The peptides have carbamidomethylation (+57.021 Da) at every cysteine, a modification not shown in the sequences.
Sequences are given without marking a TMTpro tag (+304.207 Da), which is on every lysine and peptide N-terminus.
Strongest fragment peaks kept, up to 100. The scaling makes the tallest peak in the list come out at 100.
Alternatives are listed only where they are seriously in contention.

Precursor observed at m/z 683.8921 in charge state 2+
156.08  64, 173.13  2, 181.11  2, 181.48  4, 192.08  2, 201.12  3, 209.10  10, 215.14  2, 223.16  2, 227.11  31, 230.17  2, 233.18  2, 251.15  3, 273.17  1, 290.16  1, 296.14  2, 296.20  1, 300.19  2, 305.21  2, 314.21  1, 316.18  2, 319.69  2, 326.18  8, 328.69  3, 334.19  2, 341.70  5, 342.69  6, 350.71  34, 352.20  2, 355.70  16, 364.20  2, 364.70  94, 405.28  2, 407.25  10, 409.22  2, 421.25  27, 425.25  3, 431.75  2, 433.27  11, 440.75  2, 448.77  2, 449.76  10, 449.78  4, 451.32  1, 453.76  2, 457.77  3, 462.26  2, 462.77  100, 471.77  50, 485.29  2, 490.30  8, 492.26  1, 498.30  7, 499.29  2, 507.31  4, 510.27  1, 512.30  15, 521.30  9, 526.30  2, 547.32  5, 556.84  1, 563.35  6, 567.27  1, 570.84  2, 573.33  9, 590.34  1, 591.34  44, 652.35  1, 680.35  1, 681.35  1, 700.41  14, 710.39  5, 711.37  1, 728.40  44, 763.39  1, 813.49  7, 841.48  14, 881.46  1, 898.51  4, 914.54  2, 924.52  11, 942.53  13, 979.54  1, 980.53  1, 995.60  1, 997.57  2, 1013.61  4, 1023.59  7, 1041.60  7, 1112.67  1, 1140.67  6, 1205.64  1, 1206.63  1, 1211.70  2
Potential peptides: {"QGTHITVVAH": "99%"}
Formula: C54[13C]7H100N16[15N]2O17
Precursor mass error: +0.5 ppm
Intensity explained: 68%
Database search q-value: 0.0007
From protein: Pyruvate dehydrogenase E1 component subunit beta, mitochondrial (Pdhb, Q9D051)
Location: 233-242
Observed mass: 1365.770 Da
Cleavage: one end was not made by the enzyme
Peak annotations:
156.08: y1 +H
227.11: y2 +A
326.18: y3 +V
425.25: y4 +V
526.30: y5 +T
433.27: b1 +Q
490.30: b2 +G
591.34: b3 +T
728.40: b4 +H
841.48: b5 +I
421.25: b5++
942.53: b6 +T
471.77: b6++
1041.60: b7 +V
521.30: b7++
1140.67: b8 +V
570.84: b8++
1211.70: b9 +A
209.10: y2-H2O
573.33: b3-H2O
710.39: b4-H2O
711.37: b4-NH3
924.52: b6-H2O
462.77: b6-H2O++
1023.59: b7-H2O
512.30: b7-H2O++
405.28: a1
563.35: a3
700.41: a4
813.49: a5
914.54: a6
1013.61: a7
1112.67: a8
173.13: int TV-CO
201.12: int TV
215.14: int IT
223.16: int HI-CO
251.15: int HI
296.14: int GTH
296.20: int ITV-H2O
300.19: int TVV
314.21: int ITV
334.19: int THI-H2O
352.20: int THI
409.22: int GTHI
305.21: tag ion

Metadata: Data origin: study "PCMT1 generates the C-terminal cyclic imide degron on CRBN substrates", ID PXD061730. Organisms in this study: Homo sapiens and Mus musculus. Sample conditions: run type: fraction series; material: hippocampus; tmt channels: wild type and Crbn knockout mice (4 each); fraction: 7. The proteins underwent trypsin digestion. These are HCD spectra acquired on Orbitrap Eclipse.